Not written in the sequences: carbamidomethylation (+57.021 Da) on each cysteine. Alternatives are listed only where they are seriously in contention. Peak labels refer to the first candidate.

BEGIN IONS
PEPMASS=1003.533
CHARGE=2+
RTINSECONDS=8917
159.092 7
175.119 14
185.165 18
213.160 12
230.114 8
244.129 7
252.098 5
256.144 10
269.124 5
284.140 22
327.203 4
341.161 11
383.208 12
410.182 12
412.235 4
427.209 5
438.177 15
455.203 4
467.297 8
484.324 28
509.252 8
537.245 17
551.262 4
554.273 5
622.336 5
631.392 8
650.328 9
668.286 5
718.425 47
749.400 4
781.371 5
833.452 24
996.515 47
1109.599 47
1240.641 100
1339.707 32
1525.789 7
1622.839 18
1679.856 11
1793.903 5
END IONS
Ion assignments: [(175.119, "y(1)+"), (484.324, "y(4)+"), (631.392, "y(5)+"), (718.425, "y(6)+"), (833.452, "y(7)+"), (996.515, "y(8)+"), (1109.599, "y(9)+"), (1240.641, "y(10)+"), (1339.707, "y(11)+"), (1525.789, "y(12)+"), (1622.839, "y(13)+"), (1679.856, "y(14)+"), (1793.903, "y(15)+"), (213.160, "b(2)+"), (327.203, "b(3)+"), (467.297, "y(4)-NH3+"), (650.328, "b(6)-NH3+"), (749.400, "b(7)-NH3+"), (185.165, "a(2)+"), (256.144, "PW-CO internal"), (269.124, "NGP internal"), (284.140, "PW internal"), (341.161, "GPW internal"), (383.208, "PWV internal"), (455.203, "NGPW internal"), (159.092, "W immonium")]
Match: LVNGPWVMLYDSFPLVR
Match confidence: very high
Alternative assignments: none in contention
Mods: none | Formula: C96H144N22O23S | Calculated monoisotopic mass: 2005.0495 Da | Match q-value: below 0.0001 | Protein match: Cytochrome P450 2F2-like (LOC127353444, A0A8P4G8B7) | Taxon: Dicentrarchus labrax | Precursor neutral mass: 2005.051 Da | Residues the ladder does not order: L1-V2, P14-V16

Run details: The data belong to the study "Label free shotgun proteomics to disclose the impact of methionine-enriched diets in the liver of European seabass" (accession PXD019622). The sample was taken from Dicentrarchus labrax. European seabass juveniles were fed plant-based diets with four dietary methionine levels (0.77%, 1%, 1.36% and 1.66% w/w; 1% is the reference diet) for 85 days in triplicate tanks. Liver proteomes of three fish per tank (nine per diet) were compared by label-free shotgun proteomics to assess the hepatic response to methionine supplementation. Sample details: material: liver; time: 85 days of feeding. Digestion enzyme: trypsin. Spectra were acquired on Q Exactive.